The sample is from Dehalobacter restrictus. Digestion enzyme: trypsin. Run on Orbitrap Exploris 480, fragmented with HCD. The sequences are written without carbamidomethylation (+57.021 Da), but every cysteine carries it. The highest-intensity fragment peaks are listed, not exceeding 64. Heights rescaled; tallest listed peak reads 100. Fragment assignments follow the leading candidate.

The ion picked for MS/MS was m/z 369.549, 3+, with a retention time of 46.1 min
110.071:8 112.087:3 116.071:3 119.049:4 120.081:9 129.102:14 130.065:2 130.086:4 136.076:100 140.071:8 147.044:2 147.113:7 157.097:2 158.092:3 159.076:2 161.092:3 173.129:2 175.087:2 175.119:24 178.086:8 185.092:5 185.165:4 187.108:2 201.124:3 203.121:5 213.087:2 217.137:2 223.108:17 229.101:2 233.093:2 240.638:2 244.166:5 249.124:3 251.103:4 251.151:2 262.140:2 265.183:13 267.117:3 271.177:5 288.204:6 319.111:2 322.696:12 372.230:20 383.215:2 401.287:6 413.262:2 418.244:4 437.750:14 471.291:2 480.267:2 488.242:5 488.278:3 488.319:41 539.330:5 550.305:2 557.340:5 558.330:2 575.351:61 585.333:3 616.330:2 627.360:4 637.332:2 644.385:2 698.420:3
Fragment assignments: 110.071 imm H, 129.102 y1-H2O, 130.086 y1-NH3, 147.113 y1, 173.129 a2, 201.124 b2, 244.166 y2, 418.244 y7(2+), 471.291 y4, 488.278 y9-H2O(2+), 698.420 y6
Assignment: LSAHNILNPK
Probability correct: 75%
Other contenders: other (confidence 25%)